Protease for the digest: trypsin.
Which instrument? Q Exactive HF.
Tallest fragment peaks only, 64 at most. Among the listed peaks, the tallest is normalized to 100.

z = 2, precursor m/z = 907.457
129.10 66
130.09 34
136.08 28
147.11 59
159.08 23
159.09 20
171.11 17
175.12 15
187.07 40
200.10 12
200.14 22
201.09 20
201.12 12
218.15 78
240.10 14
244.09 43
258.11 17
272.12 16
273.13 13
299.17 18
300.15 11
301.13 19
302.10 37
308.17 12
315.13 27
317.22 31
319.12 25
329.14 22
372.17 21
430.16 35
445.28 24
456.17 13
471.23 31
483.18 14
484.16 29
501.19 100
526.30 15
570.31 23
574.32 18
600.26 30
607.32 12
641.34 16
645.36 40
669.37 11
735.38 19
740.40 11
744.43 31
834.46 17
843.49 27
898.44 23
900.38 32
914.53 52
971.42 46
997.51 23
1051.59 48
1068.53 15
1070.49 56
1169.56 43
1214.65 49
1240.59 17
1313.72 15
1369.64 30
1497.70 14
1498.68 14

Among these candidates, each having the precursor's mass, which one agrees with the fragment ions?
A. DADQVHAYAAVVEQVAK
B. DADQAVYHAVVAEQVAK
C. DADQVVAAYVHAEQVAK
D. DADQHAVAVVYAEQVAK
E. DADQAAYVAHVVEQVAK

Choice B, DADQAVYHAVVAEQVAK. Looking at matched b and y ions, we get 15 for A, 25 for B, 13 for C, 13 for D and 13 for E.

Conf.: near certain
Peak annotations: y1 147.11; y2 218.15; y3 317.22; y4 445.28; y5 574.32; y6 645.36; y7 744.43; y8 843.49; y9 914.53; y10 1051.59; y10(2+) 526.30; y11 1214.65; y12 1313.72; b2 187.07; b3 302.10; b4 430.16; b5 501.19; b6 600.26; b8 900.38; b9 971.42; b10 1070.49; b11 1169.56; b12 1240.59; b13 1369.64; b14 1497.70; y1-H2O 129.10; y1-NH3 130.09; y2-H2O 200.14; y2-NH3 201.12; b5-H2O 483.18; b5-NH3 484.16; a2 159.08; parent-H2O(2+) 898.44; int(AV) 171.11; int(QA) 200.10; int(AE) 201.09; int(EQ-H2O) 240.10; int(DQ) 244.09; int(EQ) 258.11; int(QAV) 299.17; int(VAE) 300.15; int(HAV) 308.17; int(ADQ) 315.13; int(AEQ) 329.14; int(YHA) 372.17; int(AVYH) 471.23; Imm-Y 136.08